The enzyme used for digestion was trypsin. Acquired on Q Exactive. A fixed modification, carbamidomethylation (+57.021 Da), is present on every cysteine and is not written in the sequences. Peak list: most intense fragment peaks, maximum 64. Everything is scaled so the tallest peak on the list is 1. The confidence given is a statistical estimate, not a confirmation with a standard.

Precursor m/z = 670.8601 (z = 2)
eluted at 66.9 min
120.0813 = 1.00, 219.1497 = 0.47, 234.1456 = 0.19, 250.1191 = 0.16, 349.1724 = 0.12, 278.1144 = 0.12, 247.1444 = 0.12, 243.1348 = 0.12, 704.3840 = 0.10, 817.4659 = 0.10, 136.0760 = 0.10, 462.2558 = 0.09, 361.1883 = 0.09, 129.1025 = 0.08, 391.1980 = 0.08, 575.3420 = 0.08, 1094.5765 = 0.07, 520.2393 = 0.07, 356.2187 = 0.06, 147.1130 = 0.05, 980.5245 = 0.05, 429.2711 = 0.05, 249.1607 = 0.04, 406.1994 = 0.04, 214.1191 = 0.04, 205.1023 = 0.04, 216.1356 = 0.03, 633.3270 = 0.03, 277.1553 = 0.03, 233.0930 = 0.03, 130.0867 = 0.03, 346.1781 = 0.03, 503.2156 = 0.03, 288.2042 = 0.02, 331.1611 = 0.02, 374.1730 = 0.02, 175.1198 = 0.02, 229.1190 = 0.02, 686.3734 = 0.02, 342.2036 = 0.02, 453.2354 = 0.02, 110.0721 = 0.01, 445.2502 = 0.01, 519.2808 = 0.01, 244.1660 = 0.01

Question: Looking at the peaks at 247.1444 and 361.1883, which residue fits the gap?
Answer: A gap of 114.0439 fits asparagine (N), residue mass 114.0429.

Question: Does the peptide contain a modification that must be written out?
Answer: Nope.

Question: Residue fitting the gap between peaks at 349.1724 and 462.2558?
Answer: The spacing comes out at 113.0834. That corresponds to leucine or isoleucine (L/I), residue mass 113.0841.

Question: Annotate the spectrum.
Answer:
y1: 147.11
y2: 234.15
y3: 349.17
y4: 462.26
y5: 575.34
y6: 704.38
y7: 817.47
y8: 980.52
y9: 1094.58
b2: 247.14
b3: 361.19
y1-H2O: 129.10
y1-NH3: 130.09
y2-H2O: 216.14
y3-H2O: 331.16
y6-H2O: 686.37
a2: 219.15
int VN: 214.12
int LD: 229.12
int IE: 243.13
int YI-CO: 249.16
int NY-CO: 250.12
int YI: 277.16
int NY: 278.11
int LLD: 342.20
int IEL: 356.22
int NYI: 391.20
int YIE: 406.20
int YIEL: 519.28
int NYIE: 520.24
immonium F: 120.08
immonium Y: 136.08

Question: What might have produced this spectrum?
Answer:
* FVNYIELLDSK: 0.99

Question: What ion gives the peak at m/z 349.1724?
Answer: m/z 349.1724 is labelled y3, which refers to the last 3 residues (DSK), charge 1+.

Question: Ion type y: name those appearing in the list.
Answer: y1, y2, y3, y4, y5, y6, y7, y8 and y9.

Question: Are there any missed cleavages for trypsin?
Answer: Count: 0.